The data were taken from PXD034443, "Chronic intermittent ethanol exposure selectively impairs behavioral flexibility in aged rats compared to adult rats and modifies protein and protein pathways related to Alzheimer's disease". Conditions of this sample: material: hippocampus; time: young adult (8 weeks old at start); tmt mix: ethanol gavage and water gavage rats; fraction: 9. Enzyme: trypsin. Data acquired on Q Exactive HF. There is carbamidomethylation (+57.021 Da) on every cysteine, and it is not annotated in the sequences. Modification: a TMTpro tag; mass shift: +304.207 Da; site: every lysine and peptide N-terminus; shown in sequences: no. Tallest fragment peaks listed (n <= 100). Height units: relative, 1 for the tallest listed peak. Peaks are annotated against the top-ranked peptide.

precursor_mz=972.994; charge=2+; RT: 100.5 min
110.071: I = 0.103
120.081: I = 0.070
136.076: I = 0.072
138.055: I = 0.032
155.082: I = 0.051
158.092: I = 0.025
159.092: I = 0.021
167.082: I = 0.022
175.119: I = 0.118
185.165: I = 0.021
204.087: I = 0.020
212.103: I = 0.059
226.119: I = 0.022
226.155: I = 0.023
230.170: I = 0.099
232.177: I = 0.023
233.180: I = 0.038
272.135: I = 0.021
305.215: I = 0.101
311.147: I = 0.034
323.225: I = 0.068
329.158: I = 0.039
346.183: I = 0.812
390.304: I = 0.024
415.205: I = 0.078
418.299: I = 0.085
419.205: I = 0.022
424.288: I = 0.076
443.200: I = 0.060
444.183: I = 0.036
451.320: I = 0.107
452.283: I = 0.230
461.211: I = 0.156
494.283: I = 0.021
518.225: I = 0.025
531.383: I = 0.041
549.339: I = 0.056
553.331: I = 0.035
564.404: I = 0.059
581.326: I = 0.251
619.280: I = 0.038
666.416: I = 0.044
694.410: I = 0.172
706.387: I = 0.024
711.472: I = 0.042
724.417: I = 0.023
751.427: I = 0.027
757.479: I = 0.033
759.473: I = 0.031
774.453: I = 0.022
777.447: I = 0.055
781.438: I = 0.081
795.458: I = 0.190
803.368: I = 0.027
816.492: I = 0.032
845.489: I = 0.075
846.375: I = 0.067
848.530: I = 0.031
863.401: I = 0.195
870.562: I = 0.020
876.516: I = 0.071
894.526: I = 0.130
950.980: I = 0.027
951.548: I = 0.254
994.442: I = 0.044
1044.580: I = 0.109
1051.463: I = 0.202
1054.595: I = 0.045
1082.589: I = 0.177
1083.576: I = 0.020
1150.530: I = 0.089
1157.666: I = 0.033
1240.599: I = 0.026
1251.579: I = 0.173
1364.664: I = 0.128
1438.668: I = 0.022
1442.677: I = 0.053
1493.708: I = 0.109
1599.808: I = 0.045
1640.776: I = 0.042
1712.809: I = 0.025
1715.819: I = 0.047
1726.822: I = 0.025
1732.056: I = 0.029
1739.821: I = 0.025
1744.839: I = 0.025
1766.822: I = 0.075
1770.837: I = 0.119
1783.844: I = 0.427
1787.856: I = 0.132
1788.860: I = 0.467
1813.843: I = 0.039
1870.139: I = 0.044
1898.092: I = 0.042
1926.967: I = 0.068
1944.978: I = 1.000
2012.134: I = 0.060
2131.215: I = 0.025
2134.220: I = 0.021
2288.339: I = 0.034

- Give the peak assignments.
  y1+ +R: 175.119
y3+ +GN: 346.183
y4+ +N(deam): 461.211
y6+ +GT: 619.280
y8+ +PF: 863.401
y9+ +M: 994.442
y10+ +G: 1051.463
y11+ +V: 1150.530
y12+ +T: 1251.579
y13+ +I: 1364.664
y14+ +E: 1493.708
b1+ +F: 452.283
b2+ +E: 581.326
b3+ +I: 694.410
b4+ +T: 795.458
b5+ +V: 894.526
b6+ +G: 951.548
b7+ +M: 1082.589
b12+: 1599.808
y1-NH3+: 158.092
y2-NH3+: 272.135
y3-NH3+: 329.158
y4-H2O+: 443.200
y4-NH3+: 444.183
y8-NH3+: 846.375
b4-H2O+: 777.447
b5-H2O+: 876.516
a1+: 424.288
a2+: 553.331
a3+: 666.416
a7+: 1054.595
prec+: 1944.978
int PFGTN(deam): 518.225
Imm-F: 120.081
intact tag: 305.215

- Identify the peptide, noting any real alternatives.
  FEITVGMPFGTN(deam)GNR (confidence 0.99)

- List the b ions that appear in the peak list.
  b1, b2, b3, b4, b5, b6, b7 and b12.

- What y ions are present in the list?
  y1, y3, y4, y6, y8, y9, y10, y11, y12, y13 and y14.

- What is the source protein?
  Wolframin ER transmembrane glycoprotein (Wfs1, E9PT53), residues 830 to 844.

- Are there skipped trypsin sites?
  None.